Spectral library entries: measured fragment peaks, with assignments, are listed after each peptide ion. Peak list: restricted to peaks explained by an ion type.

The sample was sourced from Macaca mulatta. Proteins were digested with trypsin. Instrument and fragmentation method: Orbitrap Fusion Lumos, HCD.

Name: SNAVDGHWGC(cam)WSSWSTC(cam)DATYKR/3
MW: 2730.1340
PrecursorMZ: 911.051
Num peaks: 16
159.092 75 imm. W
175.119 24 y1
202.082 43 b2
273.120 39 b3
638.366 27 y5
644.294 12 y10²⁺
753.392 20 y6
913.418 28 y7
1014.468 34 y8
1084.432 29 b10
1101.497 100 y9
1122.963 14 y18²⁺
1287.581 27 y10
1374.600 31 y11
1426.563 19 b13-H2O
1461.649 14 y12
P(correct): 0.99